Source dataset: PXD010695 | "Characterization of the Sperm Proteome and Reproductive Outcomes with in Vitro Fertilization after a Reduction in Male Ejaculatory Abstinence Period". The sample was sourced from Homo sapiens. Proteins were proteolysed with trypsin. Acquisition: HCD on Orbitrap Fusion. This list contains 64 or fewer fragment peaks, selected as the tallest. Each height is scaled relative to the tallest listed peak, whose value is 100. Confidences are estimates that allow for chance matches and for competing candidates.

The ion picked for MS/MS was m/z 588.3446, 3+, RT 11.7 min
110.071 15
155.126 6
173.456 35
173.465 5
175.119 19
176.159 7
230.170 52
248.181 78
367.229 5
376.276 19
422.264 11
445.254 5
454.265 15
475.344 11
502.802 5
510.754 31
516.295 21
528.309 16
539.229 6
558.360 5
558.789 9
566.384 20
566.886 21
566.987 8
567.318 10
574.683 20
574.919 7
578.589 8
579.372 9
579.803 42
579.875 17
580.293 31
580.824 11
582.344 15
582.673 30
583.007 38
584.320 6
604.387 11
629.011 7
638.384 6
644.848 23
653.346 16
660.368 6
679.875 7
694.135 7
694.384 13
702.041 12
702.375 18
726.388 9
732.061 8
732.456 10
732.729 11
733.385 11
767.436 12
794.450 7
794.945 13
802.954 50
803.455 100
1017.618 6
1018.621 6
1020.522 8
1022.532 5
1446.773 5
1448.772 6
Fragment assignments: whole tag 230.17; y1 376.28; y2 475.34; b5++ 516.30; p-H2O+++ 582.34; p-NH3+++ 582.67; p-NH3+++ 13C 583.01; y3 604.39; b7++ 644.85; b8++ 694.38
Candidate peptides:
#1 [TMT6plex]-SK[TMT6plex]NNEQEVK[TMT6plex] | fairly confident
Elemental formula: C67[13C]12H134N17[15N]3O24
Precursor error: -4.2 ppm
Share of listed intensity explained: 22%
Neutral mass: 1762.012 Da